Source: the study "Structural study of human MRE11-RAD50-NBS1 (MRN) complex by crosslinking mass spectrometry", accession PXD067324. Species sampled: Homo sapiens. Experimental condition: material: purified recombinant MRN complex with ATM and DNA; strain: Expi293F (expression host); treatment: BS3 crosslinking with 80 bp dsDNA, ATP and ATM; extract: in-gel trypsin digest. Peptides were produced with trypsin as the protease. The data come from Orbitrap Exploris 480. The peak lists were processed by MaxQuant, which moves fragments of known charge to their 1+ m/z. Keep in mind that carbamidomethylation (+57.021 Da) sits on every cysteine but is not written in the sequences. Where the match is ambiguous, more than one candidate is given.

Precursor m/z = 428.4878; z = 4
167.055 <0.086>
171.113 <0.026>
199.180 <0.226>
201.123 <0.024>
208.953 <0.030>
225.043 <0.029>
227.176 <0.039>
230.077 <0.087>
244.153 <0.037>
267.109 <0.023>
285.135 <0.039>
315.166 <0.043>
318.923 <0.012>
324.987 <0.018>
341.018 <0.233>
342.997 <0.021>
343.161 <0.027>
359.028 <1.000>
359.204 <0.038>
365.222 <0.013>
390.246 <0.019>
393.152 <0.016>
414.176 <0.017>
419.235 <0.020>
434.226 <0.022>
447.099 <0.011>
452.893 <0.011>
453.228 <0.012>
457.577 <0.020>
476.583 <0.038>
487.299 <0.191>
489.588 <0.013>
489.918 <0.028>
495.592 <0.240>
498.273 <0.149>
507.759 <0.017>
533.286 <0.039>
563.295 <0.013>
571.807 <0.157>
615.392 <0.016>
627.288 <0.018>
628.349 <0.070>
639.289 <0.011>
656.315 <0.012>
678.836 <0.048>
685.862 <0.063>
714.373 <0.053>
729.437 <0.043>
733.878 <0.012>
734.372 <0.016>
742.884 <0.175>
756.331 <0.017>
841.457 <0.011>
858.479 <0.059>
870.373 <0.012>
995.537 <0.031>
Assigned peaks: 171.113 = internal LG, 199.180 = a2, 227.176 = b2, 230.077 = internal GGD, 244.153 = y4^2+, 267.109 = internal HE, 285.135 = internal FH, 343.161 = internal LGGD, 365.222 = y6^2+, 390.246 = y3, 414.176 = internal FHE, 419.235 = y10^3+, 457.577 = y11^3+, 476.583 = y12^3+, 487.299 = y4, 495.592 = y13^3+, 498.273 = y8^2+, 533.286 = y14^3+, 563.295 = y9-NH3^2+, 571.807 = y9^2+, 615.392 = y5, 628.349 = y10^2+, 685.862 = y11^2+, 714.373 = y12^2+, 729.437 = y6, 733.878 = y13-H2O^2+, 734.372 = y13-NH3^2+, 742.884 = y13^2+, 841.457 = y7-NH3, 858.479 = y7, 995.537 = y8
Possible identities: {"LLGGDLFHENKPSRK": 0.99}
Mods: none
Precursor error: +0.5 ppm
Intensity explained: 53%
Protein: Double-strand break repair protein MRE11 (MRE11, P49959)
Observed mass: 1709.922 Da
Specificity: one end was not made by the enzyme
Stretches of unproven order: S13-K15